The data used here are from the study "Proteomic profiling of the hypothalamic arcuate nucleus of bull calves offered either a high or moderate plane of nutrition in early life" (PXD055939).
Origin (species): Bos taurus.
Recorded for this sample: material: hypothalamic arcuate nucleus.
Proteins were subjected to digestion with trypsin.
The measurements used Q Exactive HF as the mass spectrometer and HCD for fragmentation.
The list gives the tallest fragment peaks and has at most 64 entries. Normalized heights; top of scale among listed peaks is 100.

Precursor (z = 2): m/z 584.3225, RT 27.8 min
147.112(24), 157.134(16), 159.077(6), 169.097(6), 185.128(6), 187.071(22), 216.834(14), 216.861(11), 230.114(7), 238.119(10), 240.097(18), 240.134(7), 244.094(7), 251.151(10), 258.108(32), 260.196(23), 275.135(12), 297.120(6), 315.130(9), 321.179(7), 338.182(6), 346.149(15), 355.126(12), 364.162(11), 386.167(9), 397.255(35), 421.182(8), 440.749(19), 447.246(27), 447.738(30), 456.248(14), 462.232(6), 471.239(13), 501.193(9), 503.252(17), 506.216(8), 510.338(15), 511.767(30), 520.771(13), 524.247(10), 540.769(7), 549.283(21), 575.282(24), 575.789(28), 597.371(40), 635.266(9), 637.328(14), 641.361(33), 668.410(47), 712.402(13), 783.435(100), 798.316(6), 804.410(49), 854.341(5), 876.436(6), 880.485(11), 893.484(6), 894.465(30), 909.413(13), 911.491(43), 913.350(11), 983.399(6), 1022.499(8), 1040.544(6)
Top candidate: LSSPAAPTAQPK, probability 0.90
Monoisotopic mass: 1166.6295 Da
Precursor mass error: +0.8 ppm
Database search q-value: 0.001
Source protein: Coiled-coil and C2 domain-containing protein 1A (CC2D1A, A0AAA9S628)
Position in protein: 483-494
Protein's organism: Bos taurus
Neutral mass: 1166.630 Da
Stretches of unproven order: L1-S3, P7-P11
Ion assignments:
147.112  y(1)
240.134  internal-PAA
321.179  y(6) 2+
440.749  y(9) 2+
456.248  b(5)
641.361  y(6)
712.402  y(7)
783.435  y(8)
880.485  y(9)
Another precursor seems to contribute: AGEQDASIHLK (2+), giving b(3) 258.108, y(2) 260.196, b(4) 386.167, y(3) 397.255, b(5) 501.193, y(4) 510.338, y(5) 597.371, y(6) 668.410, y(8) 911.491